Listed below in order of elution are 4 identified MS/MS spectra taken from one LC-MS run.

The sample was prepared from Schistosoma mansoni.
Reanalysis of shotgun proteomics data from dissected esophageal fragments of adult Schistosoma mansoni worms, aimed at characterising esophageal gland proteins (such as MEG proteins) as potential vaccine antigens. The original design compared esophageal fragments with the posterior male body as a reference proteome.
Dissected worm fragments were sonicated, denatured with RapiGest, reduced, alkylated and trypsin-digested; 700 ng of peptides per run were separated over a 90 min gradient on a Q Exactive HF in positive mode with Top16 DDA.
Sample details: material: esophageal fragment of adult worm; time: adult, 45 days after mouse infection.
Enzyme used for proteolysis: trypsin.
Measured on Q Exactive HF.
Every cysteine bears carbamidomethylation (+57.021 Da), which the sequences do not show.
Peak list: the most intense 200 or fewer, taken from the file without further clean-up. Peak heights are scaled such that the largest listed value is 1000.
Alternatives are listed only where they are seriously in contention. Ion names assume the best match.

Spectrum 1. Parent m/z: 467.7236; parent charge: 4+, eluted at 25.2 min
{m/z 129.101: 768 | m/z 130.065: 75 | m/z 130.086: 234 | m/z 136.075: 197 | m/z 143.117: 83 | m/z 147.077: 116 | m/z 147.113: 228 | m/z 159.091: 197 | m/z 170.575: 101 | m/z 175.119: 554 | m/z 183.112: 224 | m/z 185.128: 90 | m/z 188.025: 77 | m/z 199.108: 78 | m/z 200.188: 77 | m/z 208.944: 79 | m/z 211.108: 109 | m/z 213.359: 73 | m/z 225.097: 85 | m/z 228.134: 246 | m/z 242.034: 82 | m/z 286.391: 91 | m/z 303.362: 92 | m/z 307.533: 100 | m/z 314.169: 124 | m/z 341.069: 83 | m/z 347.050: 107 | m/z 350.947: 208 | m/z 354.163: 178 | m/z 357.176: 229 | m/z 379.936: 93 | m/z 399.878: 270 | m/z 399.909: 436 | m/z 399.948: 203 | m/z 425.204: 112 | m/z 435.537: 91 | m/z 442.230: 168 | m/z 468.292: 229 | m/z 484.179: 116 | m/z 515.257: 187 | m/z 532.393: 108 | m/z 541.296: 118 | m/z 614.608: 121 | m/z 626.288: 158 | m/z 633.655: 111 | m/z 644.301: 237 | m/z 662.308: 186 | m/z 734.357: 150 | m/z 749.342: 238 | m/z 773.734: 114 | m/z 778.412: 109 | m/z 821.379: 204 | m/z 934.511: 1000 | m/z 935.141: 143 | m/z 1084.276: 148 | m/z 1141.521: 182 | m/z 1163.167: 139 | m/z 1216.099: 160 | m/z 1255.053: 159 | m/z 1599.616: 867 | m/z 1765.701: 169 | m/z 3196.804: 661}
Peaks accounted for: y1+ = 147.113, y5+ = 515.257, y6+ = 644.301, b2+ = 228.134, b3+ = 357.176, b5+ = 541.296, b15++ = 749.342, y1-H2O+ = 129.101, y1-NH3+ = 130.086, y6-H2O+ = 626.288, b2-NH3+ = 211.108
Potential peptides: {"VQELALSGSDSHESGSHK": 0.90}

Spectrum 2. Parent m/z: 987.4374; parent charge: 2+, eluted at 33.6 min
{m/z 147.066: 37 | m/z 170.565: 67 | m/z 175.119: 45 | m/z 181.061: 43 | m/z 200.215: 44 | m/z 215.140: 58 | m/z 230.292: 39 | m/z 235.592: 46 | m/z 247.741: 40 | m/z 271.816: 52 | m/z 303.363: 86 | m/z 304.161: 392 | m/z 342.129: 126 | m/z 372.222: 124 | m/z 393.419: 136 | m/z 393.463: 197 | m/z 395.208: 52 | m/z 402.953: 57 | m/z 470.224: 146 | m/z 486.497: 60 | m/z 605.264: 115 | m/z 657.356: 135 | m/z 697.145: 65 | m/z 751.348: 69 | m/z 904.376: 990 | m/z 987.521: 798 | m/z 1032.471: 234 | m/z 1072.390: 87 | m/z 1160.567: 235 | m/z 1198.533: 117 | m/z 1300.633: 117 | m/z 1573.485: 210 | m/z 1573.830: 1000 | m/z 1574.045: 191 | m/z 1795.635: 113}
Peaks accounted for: y1+ = 175.119, y2+ = 304.161, y4+ = 605.264, y7+ = 904.376, y8+ = 1032.471, y9+ = 1160.567, y12++ = 751.348, a2+ = 215.140, internal DPE = 342.129, internal DKK = 372.222, internal PEDK = 470.224
Potential peptides: {"EIDDPEDKKPSDWDER": 0.90}

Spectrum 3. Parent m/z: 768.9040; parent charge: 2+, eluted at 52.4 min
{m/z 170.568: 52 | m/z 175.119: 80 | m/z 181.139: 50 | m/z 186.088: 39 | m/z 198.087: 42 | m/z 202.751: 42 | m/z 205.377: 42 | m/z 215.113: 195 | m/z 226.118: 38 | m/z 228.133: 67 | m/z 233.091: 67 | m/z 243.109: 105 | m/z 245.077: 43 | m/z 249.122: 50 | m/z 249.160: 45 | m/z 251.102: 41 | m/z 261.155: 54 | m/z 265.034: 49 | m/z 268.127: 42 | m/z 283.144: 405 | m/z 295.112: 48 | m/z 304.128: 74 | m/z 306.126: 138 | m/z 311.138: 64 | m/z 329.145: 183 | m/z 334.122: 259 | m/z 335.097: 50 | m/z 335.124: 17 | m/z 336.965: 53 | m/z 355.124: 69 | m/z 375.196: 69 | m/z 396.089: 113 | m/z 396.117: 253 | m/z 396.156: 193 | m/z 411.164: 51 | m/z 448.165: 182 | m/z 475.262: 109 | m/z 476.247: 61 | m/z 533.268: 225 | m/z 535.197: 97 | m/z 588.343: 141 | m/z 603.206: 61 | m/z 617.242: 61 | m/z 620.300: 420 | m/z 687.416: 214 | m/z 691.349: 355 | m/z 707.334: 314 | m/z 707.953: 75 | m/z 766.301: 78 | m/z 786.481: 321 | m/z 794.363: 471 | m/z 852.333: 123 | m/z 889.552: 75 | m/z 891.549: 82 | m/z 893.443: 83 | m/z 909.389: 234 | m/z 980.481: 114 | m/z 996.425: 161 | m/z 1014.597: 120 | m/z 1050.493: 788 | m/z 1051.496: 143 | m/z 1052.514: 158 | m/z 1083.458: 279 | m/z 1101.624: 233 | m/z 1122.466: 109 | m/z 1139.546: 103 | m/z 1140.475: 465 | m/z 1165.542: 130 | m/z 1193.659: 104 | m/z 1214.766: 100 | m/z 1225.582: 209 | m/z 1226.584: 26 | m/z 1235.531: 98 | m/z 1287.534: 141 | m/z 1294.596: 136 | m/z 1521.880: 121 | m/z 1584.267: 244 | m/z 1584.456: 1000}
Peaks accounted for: y1+ = 175.119, y5+ = 475.262, y6+ = 588.343, y7+ = 687.416, y8+ = 786.481, y10+ = 1014.597, y11+ = 1101.624, b2+ = 251.102, b2-H2O+ = 233.091, b3-H2O+ = 304.128
Potential peptides: {"YSANSDIVVITAGAR": 0.90}
Apparently also in the isolation window: M[Oxidation]WNSFTSM[Oxidation]FGSSDSSSGTNNK (3+), giving y2+ = 261.155, b2+ = 334.122, y3+ = 375.196, b3+ = 448.165, y4+ = 476.247, y5+ = 533.268, b4+ = 535.197, y6+ = 620.300, y7+ = 707.334, y8+ = 794.363, y9+ = 909.389, y10+ = 996.425, y11+ = 1083.458, y12+ = 1140.475, y13+ = 1287.534

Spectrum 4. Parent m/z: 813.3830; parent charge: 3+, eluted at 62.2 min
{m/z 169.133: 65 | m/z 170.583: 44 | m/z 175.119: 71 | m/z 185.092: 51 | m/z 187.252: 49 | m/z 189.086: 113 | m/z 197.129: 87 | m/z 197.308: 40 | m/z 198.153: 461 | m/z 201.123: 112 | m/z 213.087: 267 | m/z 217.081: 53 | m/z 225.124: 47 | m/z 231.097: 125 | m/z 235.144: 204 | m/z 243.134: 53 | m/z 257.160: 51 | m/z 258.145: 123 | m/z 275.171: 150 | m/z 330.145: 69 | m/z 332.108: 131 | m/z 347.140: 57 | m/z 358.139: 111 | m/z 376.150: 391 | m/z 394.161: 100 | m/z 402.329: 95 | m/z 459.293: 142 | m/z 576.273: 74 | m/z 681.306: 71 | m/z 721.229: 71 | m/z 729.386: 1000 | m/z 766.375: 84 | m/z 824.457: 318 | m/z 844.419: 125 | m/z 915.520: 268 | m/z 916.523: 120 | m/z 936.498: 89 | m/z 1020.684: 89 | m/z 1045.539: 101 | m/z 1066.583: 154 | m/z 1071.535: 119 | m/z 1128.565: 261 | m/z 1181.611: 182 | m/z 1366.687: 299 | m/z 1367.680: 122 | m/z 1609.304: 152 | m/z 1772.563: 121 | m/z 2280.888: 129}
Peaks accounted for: y2+ = 275.171, y4+ = 459.293, y7+ = 824.457, y9+ = 1066.583, y10+ = 1181.611, y12+ = 1366.687, b2+ = 231.097, b3+ = 394.161, b6+ = 681.306, y2-H2O+ = 257.160, y2-NH3+ = 258.145, b2-H2O+ = 213.087, b3-H2O+ = 376.150, b5-H2O+ = 576.273, internal SED = 332.108, y12+ isotope = 1367.680
Potential peptides: {"ETYVTSEDFGQDLEHVEALQK": 0.90}